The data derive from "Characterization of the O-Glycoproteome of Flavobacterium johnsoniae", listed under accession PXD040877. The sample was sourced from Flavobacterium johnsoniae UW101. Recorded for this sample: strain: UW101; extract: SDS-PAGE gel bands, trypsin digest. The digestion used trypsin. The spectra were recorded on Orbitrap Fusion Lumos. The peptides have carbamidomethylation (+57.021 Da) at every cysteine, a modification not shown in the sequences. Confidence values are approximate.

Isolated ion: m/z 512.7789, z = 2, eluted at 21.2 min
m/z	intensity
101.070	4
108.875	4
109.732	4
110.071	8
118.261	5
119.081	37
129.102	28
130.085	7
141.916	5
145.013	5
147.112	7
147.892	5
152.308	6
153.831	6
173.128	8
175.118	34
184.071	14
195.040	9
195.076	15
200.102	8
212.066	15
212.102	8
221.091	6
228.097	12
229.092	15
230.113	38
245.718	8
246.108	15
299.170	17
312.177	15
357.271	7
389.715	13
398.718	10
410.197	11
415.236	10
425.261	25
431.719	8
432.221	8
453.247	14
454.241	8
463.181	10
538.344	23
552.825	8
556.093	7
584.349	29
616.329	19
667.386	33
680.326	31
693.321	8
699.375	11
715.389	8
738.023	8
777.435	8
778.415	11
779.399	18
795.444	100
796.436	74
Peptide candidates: {"TQQEILHR": "very strong"}
Modifications: none | Formula: C43H73N15O14 | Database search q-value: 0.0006 | Protein: SusC-like TonB-dependent receptor (Fjoh_3802, A5FDB2) | Residues: 754-761 | Organism: Flavobacterium johnsoniae | Observed mass: 1023.543 Da | Residues the ladder does not order: T1-Q2
Fragment annotation: 175.118 [y1 +R], 312.177 [y2 +H], 425.261 [y3 +L], 538.344 [y4 +I], 667.386 [y5 +E], 795.444 [y6 +Q], 230.113 [b2 +TQ], 777.435 [y6-H2O], 778.415 [y6-NH3], 389.715 [y6-NH3++], 453.247 [y7-H2O++], 212.102 [b2-H2O], 101.070 [imm(Q)], 110.071 [imm(H)]